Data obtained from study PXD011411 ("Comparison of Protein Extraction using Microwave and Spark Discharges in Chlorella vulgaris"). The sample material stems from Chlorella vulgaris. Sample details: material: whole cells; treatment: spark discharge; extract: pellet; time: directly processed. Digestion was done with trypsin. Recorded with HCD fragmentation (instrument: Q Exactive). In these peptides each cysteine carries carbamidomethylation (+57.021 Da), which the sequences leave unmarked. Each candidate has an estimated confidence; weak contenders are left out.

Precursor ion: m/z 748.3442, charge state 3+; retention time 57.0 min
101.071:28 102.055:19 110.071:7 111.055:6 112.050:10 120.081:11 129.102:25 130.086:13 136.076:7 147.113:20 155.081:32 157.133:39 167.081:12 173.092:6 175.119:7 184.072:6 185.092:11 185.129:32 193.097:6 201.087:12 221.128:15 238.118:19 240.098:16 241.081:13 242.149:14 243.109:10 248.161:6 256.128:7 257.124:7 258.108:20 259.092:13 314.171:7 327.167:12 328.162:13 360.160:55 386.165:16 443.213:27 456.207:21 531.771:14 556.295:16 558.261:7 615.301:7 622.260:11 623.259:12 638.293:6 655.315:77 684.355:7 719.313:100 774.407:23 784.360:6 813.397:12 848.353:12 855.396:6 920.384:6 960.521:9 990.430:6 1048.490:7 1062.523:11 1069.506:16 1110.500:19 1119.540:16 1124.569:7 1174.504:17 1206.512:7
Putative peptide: AIEEIQEQQPSAAEPGGEM[+15.9949]GR, probability 99%
Mods: oxidation on M19
Molecular formula: C91H147N27O37S
Theoretical neutral mass: 2242.0172 Da
Mass error: -2.9 ppm
Explained intensity: 57%
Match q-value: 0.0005
Species: Chlorella vulgaris
Observed mass: 2242.011 Da
Stretches of unproven order: A1-I2, P10-S11, G16-G20
Fragment matches:
101.071 → imm Q
102.055 → imm E
157.133 → a2
175.119 → y1
185.129 → b2
238.118 → PSA-H2O internal
256.128 → PSA internal
314.171 → b3
327.167 → PSAA internal
328.162 → y7-CH4SO++
360.160 → y7++
386.165 → QEQ internal
443.213 → b4
456.207 → PSAAE internal
556.295 → b5
558.261 → y6-CH4SO
622.260 → y6
655.315 → y7-CH4SO
684.355 → b6
719.313 → y7
784.360 → y8-CH4SO
813.397 → b7
848.353 → y8
855.396 → y9-CH4SO
990.430 → y10
1069.506 → b9
1174.504 → y12